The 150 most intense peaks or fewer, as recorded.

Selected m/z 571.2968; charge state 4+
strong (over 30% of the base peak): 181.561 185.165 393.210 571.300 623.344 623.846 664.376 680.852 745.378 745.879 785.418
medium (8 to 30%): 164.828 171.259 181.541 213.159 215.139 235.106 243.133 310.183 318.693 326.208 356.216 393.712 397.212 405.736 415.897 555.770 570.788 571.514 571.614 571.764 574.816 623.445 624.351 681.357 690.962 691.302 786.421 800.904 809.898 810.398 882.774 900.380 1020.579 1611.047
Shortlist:
1) LVHSNLEEDPEEVRVEFIK	0.90
Explained intensity: 48% | Bonds covered: 6 of 18 | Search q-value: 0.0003 | Order not fixed by the main ion series: L1-V2, H3-L6, E11-K19
Peak labels: 185.165 is a2, 213.159 is b2, 215.139 is internal LE-CO, 243.133 is internal LE, 397.212 is b7 2+, 415.897 is y10 3+, 574.816 is y9 2+, 623.344 is y10 2+, 623.846 is y10 2+ iso1, 624.351 is y10 2+ iso2, 664.376 is b6, 680.852 is y11 2+, 681.357 is y11 2+ iso1, 745.378 is y12 2+, 745.879 is y12 2+ iso1, 809.898 is y13 2+, 810.398 is y13 2+ iso1

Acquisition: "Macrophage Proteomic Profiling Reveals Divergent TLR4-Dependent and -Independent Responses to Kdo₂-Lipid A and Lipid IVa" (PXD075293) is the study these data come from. Sample species: Mus musculus. The sample: strain: immortalized bone-marrow-derived macrophages (iBMDM); material: cells; genotype: AOAH knockout; treatment: Pam3CSK4 priming then transfected Kdo2-lipid A (double stimulation); time: 6 h priming then 24 h transfection. Protease used: trypsin. The spectra come from LTQ Orbitrap Elite, and fragmentation was by HCD.